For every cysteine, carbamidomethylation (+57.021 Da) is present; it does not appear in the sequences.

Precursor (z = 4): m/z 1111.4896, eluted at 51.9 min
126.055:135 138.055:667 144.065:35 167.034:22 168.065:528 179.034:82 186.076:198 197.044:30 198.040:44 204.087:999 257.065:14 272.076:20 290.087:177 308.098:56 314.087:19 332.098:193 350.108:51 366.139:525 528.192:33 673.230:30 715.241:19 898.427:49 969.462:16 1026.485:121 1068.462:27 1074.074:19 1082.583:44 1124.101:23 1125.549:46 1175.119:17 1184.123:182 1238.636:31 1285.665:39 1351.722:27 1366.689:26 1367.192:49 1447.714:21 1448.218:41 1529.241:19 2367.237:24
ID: VN(HexNAc5Hex4NeuGc2)GTLTQVLLVGAPTHDDVSK as its M+1 isotope
Posterior probability: 90%
Alternatives: -
Chemical formula: C180H297N33O95 | Explained intensity: 84% | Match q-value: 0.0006 | Protein: Phosphatidylinositol-glycan-specific phospholipase D (Gpld1, O70362) | Protein positions: 654-674 | Species: Mus musculus | Observed mass: 4441.929 Da (M+1 peak)
Peak annotations:
138.055  HexNAc fragment oxonium
144.065  HexNAc fragment oxonium
168.065  HexNAc-2H2O oxonium
186.076  HexNAc-H2O oxonium
204.087  HexNAc oxonium
290.087  NeuGc-H2O oxonium
308.098  NeuGc oxonium
366.139  HexHexNAc oxonium
528.192  Hex2HexNAc oxonium
898.427  y8
969.462  y9
1026.485  y10
1082.583  Y0^2
1125.549  y11
1184.123  Y1^2
1238.636  y12
1285.665  Y2^2
1351.722  y13
1366.689  Y3^2
1367.192  Y3^2 13C
1447.714  Y4^2
1448.218  Y4^2 13C
2367.237  Y1

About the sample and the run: The specimen is from Mus musculus. Sample conditions: material: blood plasma. Proteolysis: trypsin. Fragmentation technique: HCD.